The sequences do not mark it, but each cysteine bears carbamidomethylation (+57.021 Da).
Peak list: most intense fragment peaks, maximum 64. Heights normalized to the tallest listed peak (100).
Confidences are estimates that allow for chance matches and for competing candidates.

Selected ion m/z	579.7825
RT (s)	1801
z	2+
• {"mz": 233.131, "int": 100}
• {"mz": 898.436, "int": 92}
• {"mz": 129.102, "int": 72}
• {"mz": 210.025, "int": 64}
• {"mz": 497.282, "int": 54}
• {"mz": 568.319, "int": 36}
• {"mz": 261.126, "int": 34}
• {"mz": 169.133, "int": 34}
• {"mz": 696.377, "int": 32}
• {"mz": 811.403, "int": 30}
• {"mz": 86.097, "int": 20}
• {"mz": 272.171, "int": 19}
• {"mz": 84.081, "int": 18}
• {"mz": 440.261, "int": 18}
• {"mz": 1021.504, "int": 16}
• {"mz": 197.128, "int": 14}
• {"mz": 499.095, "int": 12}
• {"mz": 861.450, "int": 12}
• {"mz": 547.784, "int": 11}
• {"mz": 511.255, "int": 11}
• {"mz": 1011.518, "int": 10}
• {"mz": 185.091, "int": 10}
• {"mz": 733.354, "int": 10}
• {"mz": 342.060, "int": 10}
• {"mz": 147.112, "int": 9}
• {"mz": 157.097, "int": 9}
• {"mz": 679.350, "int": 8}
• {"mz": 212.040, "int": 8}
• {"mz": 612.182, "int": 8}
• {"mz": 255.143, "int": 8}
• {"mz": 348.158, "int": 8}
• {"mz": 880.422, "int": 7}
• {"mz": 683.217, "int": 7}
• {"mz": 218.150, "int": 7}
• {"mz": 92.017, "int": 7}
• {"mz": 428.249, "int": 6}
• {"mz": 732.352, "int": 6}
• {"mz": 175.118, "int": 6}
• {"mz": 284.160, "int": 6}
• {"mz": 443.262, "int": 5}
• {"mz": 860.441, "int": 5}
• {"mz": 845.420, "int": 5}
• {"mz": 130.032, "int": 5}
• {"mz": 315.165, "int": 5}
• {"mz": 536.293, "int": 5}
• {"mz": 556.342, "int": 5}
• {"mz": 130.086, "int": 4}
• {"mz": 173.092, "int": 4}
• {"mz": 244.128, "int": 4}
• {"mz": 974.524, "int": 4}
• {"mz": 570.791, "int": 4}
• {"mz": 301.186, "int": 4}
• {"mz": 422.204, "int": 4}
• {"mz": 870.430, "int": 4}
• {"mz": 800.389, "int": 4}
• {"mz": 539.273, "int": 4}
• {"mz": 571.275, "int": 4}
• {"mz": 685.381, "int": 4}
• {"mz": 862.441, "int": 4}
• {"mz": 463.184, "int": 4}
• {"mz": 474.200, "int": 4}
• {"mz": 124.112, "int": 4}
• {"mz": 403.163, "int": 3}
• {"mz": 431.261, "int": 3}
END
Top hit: M(ox)LSDQAGPAPR (confidence 99%)
Modified residues: oxidation on M1
Monoisotopic mass: 1157.5499 Da
Explained intensity: 54%
Bond coverage: 9 of 10
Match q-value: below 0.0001
From protein: DUF5130 domain-containing protein (RAM_34985, A0A9R0P3B1)
Location: 152-162
Neutral mass: 1157.550 Da
Order not fixed by the main ion series: P8-A9
Assignments: 175.118 y1, 272.171 y2, 440.261 y4, 497.282 y5, 568.319 y6, 696.377 y7, 811.403 y8, 898.436 y9, 1011.518 y10, 261.126 b2, 348.158 b3, 463.184 b4, 255.143 y2-NH3, 679.350 y7-NH3, 880.422 y9-H2O, 197.128 b2-CH4SO, 284.160 b3-CH4SO, 233.131 a2, 547.784 precursor-CH4SO++, 86.097 L/I immonium

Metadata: Sample from Amycolatopsis mediterranei S699. Proteins were cut into peptides with trypsin. The instrument used was Q Exactive.